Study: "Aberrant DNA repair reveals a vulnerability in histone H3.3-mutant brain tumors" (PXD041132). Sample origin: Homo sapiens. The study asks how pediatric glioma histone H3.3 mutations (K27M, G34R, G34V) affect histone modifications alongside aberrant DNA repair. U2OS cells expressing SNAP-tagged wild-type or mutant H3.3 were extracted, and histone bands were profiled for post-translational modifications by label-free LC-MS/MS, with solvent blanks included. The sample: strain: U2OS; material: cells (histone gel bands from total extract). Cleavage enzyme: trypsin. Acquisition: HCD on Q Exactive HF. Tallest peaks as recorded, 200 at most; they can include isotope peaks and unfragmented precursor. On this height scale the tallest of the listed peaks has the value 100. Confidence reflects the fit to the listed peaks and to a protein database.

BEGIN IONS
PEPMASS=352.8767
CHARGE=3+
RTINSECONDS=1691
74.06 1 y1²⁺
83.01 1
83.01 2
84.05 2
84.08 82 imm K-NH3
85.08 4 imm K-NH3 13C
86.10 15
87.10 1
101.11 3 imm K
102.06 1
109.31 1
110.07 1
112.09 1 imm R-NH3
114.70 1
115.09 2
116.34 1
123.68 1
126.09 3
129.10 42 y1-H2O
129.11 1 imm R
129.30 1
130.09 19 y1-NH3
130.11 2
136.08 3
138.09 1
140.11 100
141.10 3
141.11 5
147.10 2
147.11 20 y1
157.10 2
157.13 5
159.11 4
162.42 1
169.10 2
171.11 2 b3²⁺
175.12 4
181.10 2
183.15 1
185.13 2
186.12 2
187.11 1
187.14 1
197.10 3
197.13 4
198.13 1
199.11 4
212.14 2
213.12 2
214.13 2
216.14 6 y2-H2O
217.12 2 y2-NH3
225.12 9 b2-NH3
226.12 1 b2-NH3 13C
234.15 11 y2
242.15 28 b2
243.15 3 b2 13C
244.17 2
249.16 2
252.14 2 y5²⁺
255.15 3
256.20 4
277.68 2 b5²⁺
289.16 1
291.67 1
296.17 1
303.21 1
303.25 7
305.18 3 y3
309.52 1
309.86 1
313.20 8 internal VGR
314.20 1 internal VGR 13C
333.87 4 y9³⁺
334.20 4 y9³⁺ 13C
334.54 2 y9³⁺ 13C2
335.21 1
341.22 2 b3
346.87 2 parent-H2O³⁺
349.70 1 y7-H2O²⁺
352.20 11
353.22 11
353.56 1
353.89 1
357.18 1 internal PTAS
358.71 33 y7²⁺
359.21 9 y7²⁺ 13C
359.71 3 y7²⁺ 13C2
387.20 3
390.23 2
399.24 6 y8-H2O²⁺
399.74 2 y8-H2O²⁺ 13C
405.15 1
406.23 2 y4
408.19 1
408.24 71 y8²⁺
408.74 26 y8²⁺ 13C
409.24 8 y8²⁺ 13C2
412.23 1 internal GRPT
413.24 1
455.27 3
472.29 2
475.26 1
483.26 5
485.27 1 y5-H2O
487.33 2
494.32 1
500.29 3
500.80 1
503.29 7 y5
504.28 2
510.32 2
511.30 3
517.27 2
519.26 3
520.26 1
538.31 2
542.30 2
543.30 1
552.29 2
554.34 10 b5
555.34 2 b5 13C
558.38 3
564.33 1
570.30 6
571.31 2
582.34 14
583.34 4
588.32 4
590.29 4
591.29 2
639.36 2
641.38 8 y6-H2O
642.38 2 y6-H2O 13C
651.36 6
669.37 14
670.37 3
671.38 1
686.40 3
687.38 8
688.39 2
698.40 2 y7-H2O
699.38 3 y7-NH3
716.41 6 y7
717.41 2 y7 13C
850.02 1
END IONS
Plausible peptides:
- GK(prop)VGRPTASK, probability 0.80
Observed mass: 1055.608 Da